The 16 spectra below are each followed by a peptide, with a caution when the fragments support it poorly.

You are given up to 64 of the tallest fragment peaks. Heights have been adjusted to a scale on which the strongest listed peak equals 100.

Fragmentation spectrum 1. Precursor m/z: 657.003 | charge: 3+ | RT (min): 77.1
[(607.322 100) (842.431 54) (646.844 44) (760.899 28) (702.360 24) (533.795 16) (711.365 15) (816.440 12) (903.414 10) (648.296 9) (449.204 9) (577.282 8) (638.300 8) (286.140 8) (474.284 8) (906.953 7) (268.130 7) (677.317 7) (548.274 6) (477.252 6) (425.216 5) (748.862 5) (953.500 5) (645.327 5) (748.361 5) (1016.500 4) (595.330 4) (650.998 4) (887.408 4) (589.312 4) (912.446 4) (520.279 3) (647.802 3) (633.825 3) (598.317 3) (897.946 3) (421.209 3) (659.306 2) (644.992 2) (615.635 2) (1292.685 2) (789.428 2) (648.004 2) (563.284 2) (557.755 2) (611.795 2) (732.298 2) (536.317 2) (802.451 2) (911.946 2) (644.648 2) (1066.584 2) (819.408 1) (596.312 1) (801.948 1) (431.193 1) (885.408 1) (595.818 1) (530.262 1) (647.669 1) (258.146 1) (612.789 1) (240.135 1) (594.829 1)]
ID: [+27.9949]-KEYVEPELHINDLWR - 80%; or K[+27.9949]EYVEPELHINDLWR - 5%
The peaks do not settle the modification site.
Peak assignments (top candidate): {"y3": 474.284, "y4": 589.312, "y6": 816.440, "y7": 953.500, "y7²⁺": 477.252, "y8": 1066.584, "y8²⁺": 533.795, "y9²⁺": 598.317, "y10": 1292.685, "y10²⁺": 646.844, "y11²⁺": 711.365, "y12²⁺": 760.899, "y13²⁺": 842.431, "y14²⁺": 906.953, "b2": 286.140, "b3": 449.204, "b4": 548.274, "b5": 677.317, "b7": 903.414, "b8": 1016.500, "b9²⁺": 577.282, "b10²⁺": 633.825, "b12²⁺": 748.361, "b14²⁺": 897.946, "y11-H2O²⁺": 702.360, "b2-H2O": 268.130, "b3-H2O": 431.193, "b4-H2O": 530.262, "b5-H2O": 659.306, "b7-H2O": 885.408, "a2": 258.146, "a3": 421.209, "a4": 520.279, "parent-H2O³⁺": 650.998, "b12²⁺ 13C": 748.862}

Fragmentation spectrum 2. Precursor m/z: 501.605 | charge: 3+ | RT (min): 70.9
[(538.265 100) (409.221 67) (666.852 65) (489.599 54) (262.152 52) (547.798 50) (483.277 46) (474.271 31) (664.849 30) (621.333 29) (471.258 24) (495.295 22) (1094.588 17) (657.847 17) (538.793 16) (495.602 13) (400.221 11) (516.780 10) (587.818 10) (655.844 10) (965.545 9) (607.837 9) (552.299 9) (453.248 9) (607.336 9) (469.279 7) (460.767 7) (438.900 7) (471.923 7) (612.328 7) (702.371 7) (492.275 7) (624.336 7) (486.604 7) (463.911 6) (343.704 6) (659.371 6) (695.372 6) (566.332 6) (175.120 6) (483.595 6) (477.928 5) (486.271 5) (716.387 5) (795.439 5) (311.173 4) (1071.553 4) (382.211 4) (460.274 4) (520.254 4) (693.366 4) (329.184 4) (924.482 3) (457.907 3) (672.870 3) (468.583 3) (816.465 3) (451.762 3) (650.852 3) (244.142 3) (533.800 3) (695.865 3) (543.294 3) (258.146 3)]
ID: VASAAAKAALE[-18.0106]EFSR - 85%
Peak assignments: {"y1": 175.120, "y2": 262.152, "y3": 409.221, "y4": 538.265, "y9²⁺": 516.780, "y10²⁺": 552.299, "y11²⁺": 587.818, "y13²⁺": 666.852, "y14²⁺": 702.371, "y14³⁺": 468.583, "b3": 258.146, "b4": 329.184, "b5": 400.221, "b6": 471.258, "b11": 965.545, "b11²⁺": 483.277, "b12": 1094.588, "b12²⁺": 547.798, "b13²⁺": 621.333, "b14²⁺": 664.849, "y2-H2O": 244.142, "y4-H2O": 520.254, "y10-H2O²⁺": 543.294, "y13-H2O²⁺": 657.847, "y14-H2O²⁺": 693.366, "b4-H2O": 311.173, "b5-H2O": 382.211, "b6-H2O": 453.248, "b11-H2O²⁺": 474.271, "b12-H2O²⁺": 538.793, "b13-H2O²⁺": 612.328, "b14-H2O²⁺": 655.844, "parent-H2O³⁺": 495.602}

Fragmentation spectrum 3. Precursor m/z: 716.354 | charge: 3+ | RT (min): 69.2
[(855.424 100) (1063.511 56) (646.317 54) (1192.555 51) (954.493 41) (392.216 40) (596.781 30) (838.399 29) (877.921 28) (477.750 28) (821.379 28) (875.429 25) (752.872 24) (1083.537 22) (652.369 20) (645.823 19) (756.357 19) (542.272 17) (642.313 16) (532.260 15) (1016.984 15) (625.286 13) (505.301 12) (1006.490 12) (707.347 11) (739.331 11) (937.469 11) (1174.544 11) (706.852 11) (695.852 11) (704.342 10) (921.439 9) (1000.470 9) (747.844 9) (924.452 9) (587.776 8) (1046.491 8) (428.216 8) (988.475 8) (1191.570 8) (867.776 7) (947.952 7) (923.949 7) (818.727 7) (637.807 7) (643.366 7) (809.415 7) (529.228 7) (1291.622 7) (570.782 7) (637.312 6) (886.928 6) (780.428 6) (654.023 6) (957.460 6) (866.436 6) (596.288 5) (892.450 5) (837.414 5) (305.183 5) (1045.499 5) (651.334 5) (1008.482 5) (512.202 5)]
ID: ESVIQ[+0.9840]ERGYEGSAFRGGFR at M+1 - 35%
Peak assignments: {"y9": 954.493, "y9²⁺": 477.750, "y10": 1083.537, "y10²⁺": 542.272, "b9": 1063.511, "b9²⁺": 532.260, "b10": 1192.555, "b10²⁺": 596.781, "b11²⁺": 625.286, "y9-NH3": 937.469, "b9-H2O": 1045.499, "b9-NH3": 1046.491, "b10-H2O": 1174.544, "b10-H2O²⁺": 587.776}

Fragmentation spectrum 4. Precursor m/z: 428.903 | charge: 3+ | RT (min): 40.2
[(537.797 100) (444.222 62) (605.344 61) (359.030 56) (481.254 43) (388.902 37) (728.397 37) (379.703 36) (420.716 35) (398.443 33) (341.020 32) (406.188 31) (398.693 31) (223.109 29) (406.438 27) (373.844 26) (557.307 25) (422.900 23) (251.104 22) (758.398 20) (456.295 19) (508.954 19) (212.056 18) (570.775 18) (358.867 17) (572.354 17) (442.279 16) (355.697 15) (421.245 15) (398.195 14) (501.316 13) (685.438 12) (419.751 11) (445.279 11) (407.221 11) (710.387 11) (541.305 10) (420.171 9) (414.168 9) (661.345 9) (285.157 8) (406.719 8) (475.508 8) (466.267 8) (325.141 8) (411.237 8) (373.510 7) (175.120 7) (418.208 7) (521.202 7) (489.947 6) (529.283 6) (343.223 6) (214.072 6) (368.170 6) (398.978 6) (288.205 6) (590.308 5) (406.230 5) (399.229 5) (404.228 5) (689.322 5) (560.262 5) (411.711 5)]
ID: unidentified

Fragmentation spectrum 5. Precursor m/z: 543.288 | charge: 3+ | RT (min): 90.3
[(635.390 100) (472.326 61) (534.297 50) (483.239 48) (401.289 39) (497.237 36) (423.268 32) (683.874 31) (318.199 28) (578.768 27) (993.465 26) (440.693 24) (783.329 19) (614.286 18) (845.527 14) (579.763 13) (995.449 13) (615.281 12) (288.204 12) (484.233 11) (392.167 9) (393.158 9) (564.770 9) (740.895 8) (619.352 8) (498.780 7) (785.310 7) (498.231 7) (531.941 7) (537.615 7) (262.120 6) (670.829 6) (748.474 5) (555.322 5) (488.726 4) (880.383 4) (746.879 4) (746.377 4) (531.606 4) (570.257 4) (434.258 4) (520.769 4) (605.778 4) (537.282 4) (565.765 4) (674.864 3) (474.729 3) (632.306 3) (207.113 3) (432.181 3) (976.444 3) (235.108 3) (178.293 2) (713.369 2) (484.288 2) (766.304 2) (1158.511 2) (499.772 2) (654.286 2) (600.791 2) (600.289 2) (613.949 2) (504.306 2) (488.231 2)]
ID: FNEQIEPIYALLR with a sodium ion in place of a proton (+21.982 Da) (unlocalised) - 90%
Peak assignments: {"y2": 288.204, "y3": 401.289, "y4": 472.326, "y5": 635.390, "y5²⁺": 318.199, "y6": 748.474, "y7": 845.527, "y7²⁺": 423.268, "y8²⁺": 498.780, "y9²⁺": 555.322, "y10²⁺": 619.352, "y11²⁺": 683.874, "y12²⁺": 740.895, "b2": 262.120, "b5": 632.306, "b6": 783.329, "b7": 880.383, "b8": 993.465, "y11-H2O²⁺": 674.864, "b5-NH3": 615.281, "b6-NH3": 766.304, "b8-NH3": 976.444, "parent-H2O³⁺": 537.282, "parent-NH3³⁺": 537.615, "internal YA-CO": 207.113, "internal YA": 235.108}

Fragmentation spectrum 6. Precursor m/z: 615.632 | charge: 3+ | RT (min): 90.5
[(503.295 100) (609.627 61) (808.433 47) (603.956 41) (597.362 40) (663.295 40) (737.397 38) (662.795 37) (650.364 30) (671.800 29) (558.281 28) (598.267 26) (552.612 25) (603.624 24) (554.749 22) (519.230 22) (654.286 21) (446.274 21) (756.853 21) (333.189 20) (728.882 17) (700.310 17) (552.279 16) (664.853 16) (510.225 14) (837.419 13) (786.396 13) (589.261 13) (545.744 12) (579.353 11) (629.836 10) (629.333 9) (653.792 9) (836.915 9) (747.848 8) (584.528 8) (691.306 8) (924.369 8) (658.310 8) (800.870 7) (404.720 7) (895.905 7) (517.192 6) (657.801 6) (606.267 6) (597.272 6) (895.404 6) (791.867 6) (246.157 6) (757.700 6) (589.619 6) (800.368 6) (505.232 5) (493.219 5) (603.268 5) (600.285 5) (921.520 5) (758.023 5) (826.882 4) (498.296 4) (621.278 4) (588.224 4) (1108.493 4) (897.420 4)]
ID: unassigned

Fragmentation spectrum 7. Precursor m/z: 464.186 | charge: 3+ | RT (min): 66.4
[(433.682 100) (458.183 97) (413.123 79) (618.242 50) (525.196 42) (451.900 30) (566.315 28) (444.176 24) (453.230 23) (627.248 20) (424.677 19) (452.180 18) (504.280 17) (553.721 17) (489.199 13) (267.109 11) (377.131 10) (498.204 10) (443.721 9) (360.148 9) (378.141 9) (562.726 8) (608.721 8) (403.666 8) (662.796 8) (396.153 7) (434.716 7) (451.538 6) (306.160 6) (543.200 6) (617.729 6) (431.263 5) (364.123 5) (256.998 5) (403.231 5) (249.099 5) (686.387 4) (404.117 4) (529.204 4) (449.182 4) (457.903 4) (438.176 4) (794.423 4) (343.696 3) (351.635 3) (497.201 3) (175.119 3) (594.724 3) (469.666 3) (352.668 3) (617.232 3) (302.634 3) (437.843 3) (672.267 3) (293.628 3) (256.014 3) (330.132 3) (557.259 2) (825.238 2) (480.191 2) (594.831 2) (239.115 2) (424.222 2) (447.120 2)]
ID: HEEEFDLFMR and a calcium ion in place of two protons (+37.947 Da), position not fixed by the fragments - 90%
Peak assignments: {"y1": 175.119, "y2": 306.160, "y3": 453.230, "y4": 566.315, "y5²⁺": 360.148, "y6²⁺": 433.682, "y7²⁺": 498.204, "y8²⁺": 562.726, "y9²⁺": 627.248, "b2": 267.109, "b3": 396.153, "b4": 525.196, "b5": 672.267, "b6": 825.238, "b6²⁺": 413.123, "b7²⁺": 469.666, "b8²⁺": 543.200, "b9²⁺": 608.721, "y5-NH3²⁺": 351.635, "y6-H2O²⁺": 424.677, "y7-H2O²⁺": 489.199, "y8-H2O²⁺": 553.721, "y9-H2O²⁺": 618.242, "b2-H2O": 249.099, "b3-H2O": 378.141, "b6-H2O²⁺": 404.117, "a2": 239.115, "a4": 497.201, "parent-H2O³⁺": 458.183}

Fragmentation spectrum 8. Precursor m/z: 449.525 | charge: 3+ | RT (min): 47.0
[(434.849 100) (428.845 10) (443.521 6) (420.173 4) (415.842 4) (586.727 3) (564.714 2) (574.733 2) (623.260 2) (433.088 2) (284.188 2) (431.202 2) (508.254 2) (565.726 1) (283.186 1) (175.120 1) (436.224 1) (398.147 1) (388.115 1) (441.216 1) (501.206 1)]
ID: TPEDTVGTFADR and a calcium ion in place of two protons (+37.947 Da), position not fixed by the fragments - 40%
Peak assignments: {"y1": 175.120, "y10²⁺": 574.733, "y11²⁺": 623.260, "y11³⁺": 415.842, "y9-H2O²⁺": 501.206, "y10-H2O²⁺": 565.726, "parent-H2O³⁺": 443.521}

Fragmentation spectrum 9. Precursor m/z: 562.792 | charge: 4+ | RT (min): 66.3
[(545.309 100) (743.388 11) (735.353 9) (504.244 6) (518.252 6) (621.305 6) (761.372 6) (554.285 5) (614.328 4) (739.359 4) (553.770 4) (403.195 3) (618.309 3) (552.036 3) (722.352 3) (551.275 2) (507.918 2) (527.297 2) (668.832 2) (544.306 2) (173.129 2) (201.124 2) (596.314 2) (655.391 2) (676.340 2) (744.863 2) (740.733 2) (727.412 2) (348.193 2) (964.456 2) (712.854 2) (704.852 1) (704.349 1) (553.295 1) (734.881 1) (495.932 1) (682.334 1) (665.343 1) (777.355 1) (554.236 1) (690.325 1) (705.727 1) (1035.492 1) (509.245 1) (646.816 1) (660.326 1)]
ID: TRTPASINATPANINLADLTR + a calcium ion in place of two protons (+37.947 Da) (site open) - 40%
Peak assignments: {"y11²⁺": 618.309, "y12²⁺": 668.832, "y13²⁺": 704.349, "y14²⁺": 761.372, "b5": 527.297, "b6": 614.328, "b7": 727.412, "b6-H2O": 596.314, "y13²⁺ 13C": 704.852}

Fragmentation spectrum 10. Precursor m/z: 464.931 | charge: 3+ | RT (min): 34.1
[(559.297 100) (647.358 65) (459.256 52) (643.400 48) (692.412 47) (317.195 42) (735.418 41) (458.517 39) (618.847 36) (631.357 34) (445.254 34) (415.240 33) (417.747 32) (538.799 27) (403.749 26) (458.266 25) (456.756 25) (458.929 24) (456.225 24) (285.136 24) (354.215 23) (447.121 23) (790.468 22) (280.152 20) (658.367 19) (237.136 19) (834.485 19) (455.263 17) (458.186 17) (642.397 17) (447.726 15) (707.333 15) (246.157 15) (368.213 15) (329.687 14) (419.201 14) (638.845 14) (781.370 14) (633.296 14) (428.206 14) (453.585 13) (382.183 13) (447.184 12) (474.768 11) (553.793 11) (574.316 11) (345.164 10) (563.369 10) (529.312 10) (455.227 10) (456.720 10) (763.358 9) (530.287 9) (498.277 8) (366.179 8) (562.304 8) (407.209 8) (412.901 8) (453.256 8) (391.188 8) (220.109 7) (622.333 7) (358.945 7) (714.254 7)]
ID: VGIQHSLVNQAAR - 75%
Peak assignments: {"y2": 246.157, "y3": 317.195, "y4": 445.254, "y5": 559.297, "y5²⁺": 280.152, "y6": 658.367, "y6²⁺": 329.687, "y9²⁺": 498.277, "y10²⁺": 562.304, "y11²⁺": 618.847, "y11³⁺": 412.901, "y12²⁺": 647.358, "b6": 622.333, "b7": 735.418, "b7²⁺": 368.213, "b8": 834.485, "b8²⁺": 417.747, "b9²⁺": 474.768, "b10²⁺": 538.799, "b11²⁺": 574.316, "y10-NH3²⁺": 553.793, "y12-NH3²⁺": 638.845, "b10-NH3²⁺": 530.287, "parent-H2O³⁺": 458.929, "parent-NH3³⁺": 459.256, "internal LVNQ": 455.263}

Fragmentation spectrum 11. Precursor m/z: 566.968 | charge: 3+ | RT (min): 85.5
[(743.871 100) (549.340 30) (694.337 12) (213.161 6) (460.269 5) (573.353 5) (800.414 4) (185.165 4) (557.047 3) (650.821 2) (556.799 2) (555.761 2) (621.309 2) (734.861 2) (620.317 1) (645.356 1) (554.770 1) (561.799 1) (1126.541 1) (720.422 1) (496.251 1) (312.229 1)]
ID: VIVSDVQESFIWVR and a sodium ion in place of a proton (+21.982 Da), position not fixed by the fragments - 90%
Peak assignments: {"y3": 460.269, "y4": 573.353, "y5": 720.422, "y10²⁺": 650.821, "y11²⁺": 694.337, "y12²⁺": 743.871, "y12³⁺": 496.251, "y13²⁺": 800.414, "b2": 213.161, "b3": 312.229, "b10": 1126.541, "y12-H2O²⁺": 734.861, "a2": 185.165}

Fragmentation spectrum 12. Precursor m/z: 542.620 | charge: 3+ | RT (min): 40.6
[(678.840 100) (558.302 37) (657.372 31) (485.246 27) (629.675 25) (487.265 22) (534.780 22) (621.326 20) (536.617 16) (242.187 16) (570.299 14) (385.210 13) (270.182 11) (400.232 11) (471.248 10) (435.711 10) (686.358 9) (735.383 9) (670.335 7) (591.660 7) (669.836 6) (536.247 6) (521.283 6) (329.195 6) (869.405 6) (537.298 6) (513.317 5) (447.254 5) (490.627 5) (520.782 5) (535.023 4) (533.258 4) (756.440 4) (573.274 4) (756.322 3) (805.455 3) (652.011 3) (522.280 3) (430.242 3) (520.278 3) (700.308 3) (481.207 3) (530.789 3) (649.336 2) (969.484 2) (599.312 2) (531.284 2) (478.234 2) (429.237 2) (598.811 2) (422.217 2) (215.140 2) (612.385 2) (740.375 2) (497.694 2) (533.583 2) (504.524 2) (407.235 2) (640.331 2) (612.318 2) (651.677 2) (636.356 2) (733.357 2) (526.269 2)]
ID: K[+27.9949]LDYGQHVVAGTPGR - 75%; or [+27.9949]-KLDYGQHVVAGTPGR - 10%
The peaks do not settle the modification site.
Peak assignments (top candidate): {"y3": 329.195, "y4": 430.242, "y5": 487.265, "y6": 558.302, "y7": 657.372, "y8": 756.440, "y9²⁺": 447.254, "y12²⁺": 621.326, "y13²⁺": 678.840, "y14²⁺": 735.383, "b2": 270.182, "b3": 385.210, "b6": 733.357, "b7²⁺": 435.711, "b8": 969.484, "b8²⁺": 485.246, "b9²⁺": 534.780, "b10²⁺": 570.299, "b11²⁺": 598.811, "b12²⁺": 649.336, "y11-H2O²⁺": 530.789, "y11-NH3²⁺": 531.284, "y12-H2O²⁺": 612.318, "y13-H2O²⁺": 669.836, "b9-NH3²⁺": 526.269, "b12-H2O²⁺": 640.331, "a2": 242.187, "parent-H2O³⁺": 536.617, "internal GQHV": 422.217, "b11²⁺ 13C": 599.312, "y13-H2O²⁺ 13C": 670.335}

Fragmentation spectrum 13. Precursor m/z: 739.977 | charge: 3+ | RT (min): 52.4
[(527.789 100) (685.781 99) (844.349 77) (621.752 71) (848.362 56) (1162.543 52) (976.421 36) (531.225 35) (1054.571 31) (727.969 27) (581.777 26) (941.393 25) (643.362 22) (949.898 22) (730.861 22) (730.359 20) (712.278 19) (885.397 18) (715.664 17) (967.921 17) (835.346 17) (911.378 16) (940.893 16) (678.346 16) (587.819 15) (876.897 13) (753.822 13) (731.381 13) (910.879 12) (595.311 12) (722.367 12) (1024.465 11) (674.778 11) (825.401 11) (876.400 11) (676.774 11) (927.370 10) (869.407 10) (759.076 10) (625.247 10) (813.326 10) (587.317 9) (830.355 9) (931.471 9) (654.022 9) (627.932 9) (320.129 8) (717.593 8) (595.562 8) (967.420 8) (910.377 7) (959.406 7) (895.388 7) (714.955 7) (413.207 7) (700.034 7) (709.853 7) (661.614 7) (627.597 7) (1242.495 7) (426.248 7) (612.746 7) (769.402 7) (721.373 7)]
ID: SMTPNPGYQPSMNTSDM[+15.9949]MGR - 50%; or SMTPNPGYQPSMNTSDMM[+15.9949]GR - 40%
The peaks do not settle the modification site.
Peak assignments (top candidate): {"y5": 625.247, "y6": 712.278, "y7": 813.326, "y8": 927.370, "y11": 1242.495, "y11²⁺": 621.752, "y12²⁺": 685.781, "y15²⁺": 844.349, "y17²⁺": 949.898, "b3": 320.129, "b5": 531.225, "b8": 848.362, "b9": 976.421, "y11-H2O²⁺": 612.746, "y12-H2O²⁺": 676.774, "y15-H2O²⁺": 835.346, "y17-H2O²⁺": 940.893, "y17-NH3²⁺": 941.393, "b8-H2O": 830.355}

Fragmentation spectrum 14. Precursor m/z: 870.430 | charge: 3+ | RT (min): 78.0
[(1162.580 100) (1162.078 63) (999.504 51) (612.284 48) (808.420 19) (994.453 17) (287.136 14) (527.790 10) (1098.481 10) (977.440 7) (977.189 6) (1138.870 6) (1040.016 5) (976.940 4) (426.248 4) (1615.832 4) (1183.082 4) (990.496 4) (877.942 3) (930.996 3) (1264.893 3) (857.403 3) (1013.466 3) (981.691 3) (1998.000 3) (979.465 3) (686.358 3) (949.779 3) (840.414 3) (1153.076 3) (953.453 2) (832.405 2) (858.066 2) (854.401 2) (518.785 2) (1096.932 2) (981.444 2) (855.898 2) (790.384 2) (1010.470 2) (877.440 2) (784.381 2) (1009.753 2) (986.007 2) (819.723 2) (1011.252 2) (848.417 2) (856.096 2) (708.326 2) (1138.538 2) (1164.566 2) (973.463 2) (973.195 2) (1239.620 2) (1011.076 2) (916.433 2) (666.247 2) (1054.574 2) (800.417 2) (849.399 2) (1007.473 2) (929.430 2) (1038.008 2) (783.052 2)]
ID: MIPAVAANIHPTGSGPTPPGMPPMPGN - 60%
Peak assignments: {"y3": 287.136, "y6": 612.284, "y10": 994.453, "y25²⁺": 1183.082, "y26²⁺": 1239.620, "b17": 1615.832, "b17²⁺": 808.420, "b21": 1998.000, "b21²⁺": 999.504, "b24²⁺": 1162.078, "y18-H2O²⁺": 855.898, "b21-H2O²⁺": 990.496, "b24-H2O²⁺": 1153.076, "b24²⁺ 13C": 1162.580}

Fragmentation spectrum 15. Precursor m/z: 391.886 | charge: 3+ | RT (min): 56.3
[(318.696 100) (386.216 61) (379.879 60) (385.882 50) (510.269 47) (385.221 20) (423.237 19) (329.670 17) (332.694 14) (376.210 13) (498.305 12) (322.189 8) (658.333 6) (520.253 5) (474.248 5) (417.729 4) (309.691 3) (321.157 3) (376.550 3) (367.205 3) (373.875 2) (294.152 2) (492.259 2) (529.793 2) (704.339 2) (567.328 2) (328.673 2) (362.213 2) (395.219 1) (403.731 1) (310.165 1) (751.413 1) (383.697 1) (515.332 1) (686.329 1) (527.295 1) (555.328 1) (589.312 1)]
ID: RIDIS[-18.0106]PSTFR - 60%; or RIDISPS[-18.0106]TFR - 25%
The peaks do not settle the modification site.
Peak assignments (top candidate): {"y2": 322.189, "y3": 423.237, "y4": 510.269, "y7²⁺": 395.219, "b3": 385.221, "b4": 498.305, "b5": 567.328, "b6²⁺": 332.694, "b7": 751.413, "b7²⁺": 376.210, "y4-H2O": 492.259, "y5-H2O": 589.312, "y6-H2O": 658.333, "y6-H2O²⁺": 329.670, "b8-H2O²⁺": 417.729, "parent-H2O³⁺": 385.882, "parent-H2O³⁺ 13C": 386.216}

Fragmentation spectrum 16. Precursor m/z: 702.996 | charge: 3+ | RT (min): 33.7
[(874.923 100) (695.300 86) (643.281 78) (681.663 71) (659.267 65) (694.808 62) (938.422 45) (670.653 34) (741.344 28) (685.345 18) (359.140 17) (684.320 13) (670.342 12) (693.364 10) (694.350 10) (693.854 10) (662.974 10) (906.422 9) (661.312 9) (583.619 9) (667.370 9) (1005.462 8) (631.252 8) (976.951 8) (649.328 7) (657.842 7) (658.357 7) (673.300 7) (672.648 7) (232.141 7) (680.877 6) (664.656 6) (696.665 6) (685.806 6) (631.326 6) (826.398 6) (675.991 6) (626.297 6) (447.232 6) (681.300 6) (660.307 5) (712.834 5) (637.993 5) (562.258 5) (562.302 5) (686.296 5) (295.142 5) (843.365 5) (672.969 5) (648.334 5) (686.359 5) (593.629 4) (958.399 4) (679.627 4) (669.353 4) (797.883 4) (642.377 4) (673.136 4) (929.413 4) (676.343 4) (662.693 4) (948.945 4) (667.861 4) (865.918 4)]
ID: PGGM[+15.9949]PGLGGPGPGPGASEDRDGR - 90%
Peak assignments: {"y2": 232.141, "y14²⁺": 684.320, "y15²⁺": 712.834, "y16²⁺": 741.344, "y17²⁺": 797.883, "y18²⁺": 826.398, "y19²⁺": 874.923, "y21²⁺": 976.951, "y22²⁺": 1005.462, "b4": 359.140, "b7": 626.297, "b21²⁺": 938.422, "y19-H2O²⁺": 865.918, "b4-CH4SO": 295.142, "b7-CH4SO": 562.302, "b9-CH4SO": 676.343, "b21-H2O²⁺": 929.413, "parent-CH4SO³⁺": 681.663}

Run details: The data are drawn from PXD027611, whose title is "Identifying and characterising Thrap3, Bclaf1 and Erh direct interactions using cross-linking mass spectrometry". The sample material stems from Mus musculus. Experimental condition: strain: mouse embryonic stem cells; material: nuclear extract; treatment: DSSO cross-linking; extract: anti-ARID1A immunoprecipitation, high-pH reversed-phase fractionated. Cleaved with trypsin. Data were collected with CID fragmentation on Orbitrap Fusion Lumos.